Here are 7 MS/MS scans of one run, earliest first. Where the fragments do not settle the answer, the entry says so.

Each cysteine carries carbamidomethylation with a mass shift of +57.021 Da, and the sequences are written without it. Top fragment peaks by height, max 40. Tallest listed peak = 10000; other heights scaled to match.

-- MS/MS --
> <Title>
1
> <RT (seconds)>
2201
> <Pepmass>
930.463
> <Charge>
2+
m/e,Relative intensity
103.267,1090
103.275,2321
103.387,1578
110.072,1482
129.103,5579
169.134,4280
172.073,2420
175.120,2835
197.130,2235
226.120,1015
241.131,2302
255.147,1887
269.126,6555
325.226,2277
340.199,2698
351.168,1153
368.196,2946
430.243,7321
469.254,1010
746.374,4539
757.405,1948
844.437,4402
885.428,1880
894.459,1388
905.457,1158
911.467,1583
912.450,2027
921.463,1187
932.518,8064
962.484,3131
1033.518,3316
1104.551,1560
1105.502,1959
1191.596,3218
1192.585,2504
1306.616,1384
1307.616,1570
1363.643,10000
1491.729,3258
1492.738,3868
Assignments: 175.120: y1 | 905.457: y8 | 962.484: y9 | 1033.518: y10 | 1104.551: y11 | 1191.596: y12 | 1306.616: y13 | 1363.643: y14 | 1491.729: y15 | 746.374: y15²⁺ | 844.437: y17²⁺ | 172.073: b2 | 269.126: b3 | 368.196: b4 | 351.168: b4-NH3 | 1307.616: b15-NH3 | 241.131: a3 | 340.199: a4 | 921.463: precursor-NH3²⁺ | 169.134: internal PV-CO | 197.130: internal PV | 325.226: internal PVK | 1492.738: y15+i
Peptide: GNPVKGDSAAGGGQQNFVR selected as M+1
Confidence: 0.99
Precursor neutral mass: 1858.911 Da (M+1 peak)

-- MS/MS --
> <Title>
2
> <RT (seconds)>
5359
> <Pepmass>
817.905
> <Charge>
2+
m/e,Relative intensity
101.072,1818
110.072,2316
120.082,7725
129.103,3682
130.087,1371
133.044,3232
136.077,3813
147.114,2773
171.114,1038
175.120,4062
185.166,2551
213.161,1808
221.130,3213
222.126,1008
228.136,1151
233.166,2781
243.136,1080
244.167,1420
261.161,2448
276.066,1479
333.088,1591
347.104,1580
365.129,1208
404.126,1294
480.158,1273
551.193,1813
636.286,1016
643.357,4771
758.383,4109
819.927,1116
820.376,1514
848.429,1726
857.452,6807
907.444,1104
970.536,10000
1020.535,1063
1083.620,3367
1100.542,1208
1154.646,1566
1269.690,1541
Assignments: 175.120: y1 | 643.357: y6 | 758.383: y7 | 857.452: y8 | 970.536: y9 | 1083.620: y10 | 1154.646: y11 | 1269.690: y12 | 365.129: b3 | 480.158: b4 | 551.193: b5 | 185.166: internal IV-CO | 213.161: internal IV | 276.066: internal CD | 333.088: internal GCD | 347.104: internal CDA | 404.126: internal GCDA | 120.082: imm(F) | 133.044: imm(C(cam))
Peptide: FGCDAIIVDANSPVR selected as M+1
Confidence: 0.99
Precursor neutral mass: 1633.795 Da (M+1 peak)

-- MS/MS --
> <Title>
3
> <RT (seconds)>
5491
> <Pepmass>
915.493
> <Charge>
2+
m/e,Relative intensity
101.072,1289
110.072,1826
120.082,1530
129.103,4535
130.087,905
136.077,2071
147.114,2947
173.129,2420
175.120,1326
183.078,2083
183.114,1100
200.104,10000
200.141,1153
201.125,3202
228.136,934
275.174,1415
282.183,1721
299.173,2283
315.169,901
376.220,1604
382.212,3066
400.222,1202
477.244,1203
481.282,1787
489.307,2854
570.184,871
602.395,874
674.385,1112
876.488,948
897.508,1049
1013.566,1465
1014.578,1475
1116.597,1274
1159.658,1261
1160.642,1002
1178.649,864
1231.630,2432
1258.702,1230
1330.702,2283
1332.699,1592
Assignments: 147.114: y1 | 275.174: y2 | 376.220: y3 | 489.307: y4 | 602.395: y5 | 1116.597: y10 | 1231.630: y11 | 1330.702: y12 | 200.104: b2 | 299.173: b3 | 400.222: b4 | 129.103: y1-H2O | 130.087: y1-NH3 | 183.078: b2-NH3 | 382.212: b4-H2O | 481.282: b5-H2O | 173.129: internal VT-CO | 183.114: internal VT-H2O | 200.141: internal QV-CO | 201.125: internal VT | 228.136: internal QV | 101.072: imm(Q)
Peptide: AQVTVVDGDDNLILTQK selected as M+1
Confidence: 0.99
Precursor neutral mass: 1828.971 Da (M+1 peak)

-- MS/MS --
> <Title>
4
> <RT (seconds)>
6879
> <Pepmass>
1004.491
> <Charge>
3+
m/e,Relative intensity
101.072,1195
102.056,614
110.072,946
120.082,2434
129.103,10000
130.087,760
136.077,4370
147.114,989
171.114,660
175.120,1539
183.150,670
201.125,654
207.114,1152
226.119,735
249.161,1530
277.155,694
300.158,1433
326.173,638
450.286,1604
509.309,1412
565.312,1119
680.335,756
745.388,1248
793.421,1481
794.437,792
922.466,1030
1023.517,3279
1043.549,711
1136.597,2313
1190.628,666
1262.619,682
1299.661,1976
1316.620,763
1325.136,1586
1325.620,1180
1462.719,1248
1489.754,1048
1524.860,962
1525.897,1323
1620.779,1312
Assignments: 175.120: y1 | 450.286: y3 | 565.312: y4 | 680.335: y5 | 793.421: y6 | 922.466: y7 | 1023.517: y8 | 1136.597: y9 | 1299.661: y10 | 1462.719: y11 | 1620.779: y13 | 1262.619: b12 | 207.114: a2 | 201.125: internal LS | 226.119: internal PQ | 249.161: internal YL-CO | 277.155: internal YL | 101.072: imm(Q) | 102.056: imm(E) | 120.082: imm(F) | 136.077: imm(Y)
Peptide: SFKPQGSTDNLSQGTYYLTEIDDKFR selected as M+1
Confidence: 0.75
Alternative assignments: SFKPQGSTDN[Deamidated]LSQGTYYLTEIDDKFR [0.05]
The extra dalton could be deamidation or an isotope peak.
Precursor neutral mass: 3010.451 Da (M+1 peak)

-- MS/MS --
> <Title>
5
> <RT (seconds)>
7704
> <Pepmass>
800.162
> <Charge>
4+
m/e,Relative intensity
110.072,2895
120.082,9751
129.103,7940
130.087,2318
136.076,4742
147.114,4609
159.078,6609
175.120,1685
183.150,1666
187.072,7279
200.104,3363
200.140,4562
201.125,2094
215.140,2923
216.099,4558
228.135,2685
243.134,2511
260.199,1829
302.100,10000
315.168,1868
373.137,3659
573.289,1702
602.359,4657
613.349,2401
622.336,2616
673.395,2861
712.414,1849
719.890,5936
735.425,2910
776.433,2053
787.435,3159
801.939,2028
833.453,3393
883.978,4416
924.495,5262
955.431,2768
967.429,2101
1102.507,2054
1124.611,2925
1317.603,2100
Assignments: 147.114: y1 | 260.199: y2 | 602.359: y6 | 673.395: y7 | 787.435: y8 | 924.495: y9 | 1124.611: y11 | 719.890: y14²⁺ | 776.433: y15²⁺ | 833.453: y16²⁺ | 883.978: y17²⁺ | 187.072: b2 | 302.100: b3 | 373.137: b4 | 1102.507: b10 | 1317.603: b12 | 129.103: y1-H2O | 130.087: y1-NH3 | 201.125: y4-NH3²⁺ | 159.078: a2 | 200.140: internal NL-CO | 215.140: internal LT | 216.099: internal TN | 228.135: internal NL | 315.168: internal NIS | 110.072: imm(H) | 120.082: imm(F)
Peptide: DADAPIKDEFTNLTNISNLSIHNAPSGTLK selected as M+1
Confidence: 0.98
Precursor neutral mass: 3196.619 Da (M+1 peak)

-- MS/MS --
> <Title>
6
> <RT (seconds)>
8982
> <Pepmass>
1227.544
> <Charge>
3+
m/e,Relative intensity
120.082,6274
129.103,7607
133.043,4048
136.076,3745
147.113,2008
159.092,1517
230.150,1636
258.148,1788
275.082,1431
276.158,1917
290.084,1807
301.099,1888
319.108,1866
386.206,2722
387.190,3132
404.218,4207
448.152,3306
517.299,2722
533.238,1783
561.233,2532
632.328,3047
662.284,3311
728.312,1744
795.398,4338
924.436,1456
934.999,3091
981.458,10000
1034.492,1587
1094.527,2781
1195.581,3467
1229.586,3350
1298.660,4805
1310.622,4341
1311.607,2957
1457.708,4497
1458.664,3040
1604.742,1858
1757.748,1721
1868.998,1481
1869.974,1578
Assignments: 147.113: y1 | 276.158: y2 | 404.218: y3 | 517.299: y4 | 632.328: y5 | 795.398: y6 | 924.436: y7 | 981.458: y8 | 1094.527: y9 | 1195.581: y10 | 1310.622: y11 | 1457.708: y12 | 1604.742: y13 | 319.108: b3 | 448.152: b4 | 561.233: b5 | 662.284: b6 | 1034.492: b9 | 1757.748: b15 | 129.103: y1-H2O | 258.148: y2-H2O | 386.206: y3-H2O | 387.190: y3-NH3 | 301.099: b3-H2O | 533.238: a5 | 230.150: internal TK | 290.084: internal CE | 120.082: imm(F) | 133.043: imm(C(cam)) | 136.076: imm(Y) | 159.092: imm(W)
Peptide: ASCELTKPFSGWDYN[Deamidated]CGTFFDTLGEYDIQEK selected as M+1
Confidence: 0.65
Alternative assignments: ASCELTKPFSGWDYNCGTFFDTLGEYDIQEK selected as M+2 [0.25]
The extra dalton could be deamidation or an isotope peak.
Precursor neutral mass: 3679.610 Da (M+1 peak)

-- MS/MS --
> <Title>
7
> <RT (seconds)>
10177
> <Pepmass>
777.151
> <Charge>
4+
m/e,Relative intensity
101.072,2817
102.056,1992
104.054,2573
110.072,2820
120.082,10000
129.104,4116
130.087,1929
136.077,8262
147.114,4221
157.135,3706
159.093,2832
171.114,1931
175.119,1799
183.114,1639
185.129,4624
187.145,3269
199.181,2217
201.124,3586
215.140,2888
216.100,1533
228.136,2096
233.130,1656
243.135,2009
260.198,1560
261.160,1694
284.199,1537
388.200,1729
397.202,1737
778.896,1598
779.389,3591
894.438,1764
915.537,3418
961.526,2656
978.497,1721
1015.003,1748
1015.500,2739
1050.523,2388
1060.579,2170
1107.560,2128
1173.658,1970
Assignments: 147.114: y1 | 260.198: y2 | 1015.500: y19²⁺ | 1107.560: y21²⁺ | 397.202: b7²⁺ | 129.104: y1-H2O | 130.087: y1-NH3 | 388.200: b7-H2O²⁺ | 894.438: b17-NH3²⁺ | 216.100: internal ASG | 284.199: internal VIA | 102.056: imm(E) | 110.072: imm(H) | 120.082: imm(F)
Peptide: HLVNNNTVIAASGNFDHDKLADAIEAN[Deamidated]LK
Confidence: 0.25
Alternative assignments: TVPTLM[Oxidation]TYYGGNPVHEDNMNRLRAVLK [0.15]; HLVNNNTVIAASGN[Deamidated]FDHDKLADAIEANLK [0.15]; HLVNNNTVIAASGNFDHDKLADAIEANLK selected as M+1 [0.10]
Precursor neutral mass: 3104.575 Da

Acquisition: Sample from Candida albicans. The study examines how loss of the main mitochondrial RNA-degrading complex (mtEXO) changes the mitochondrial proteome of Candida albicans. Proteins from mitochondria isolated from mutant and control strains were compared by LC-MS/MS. Proteolysis: trypsin. MS instrument: LTQ Orbitrap Elite | fragmentation: HCD.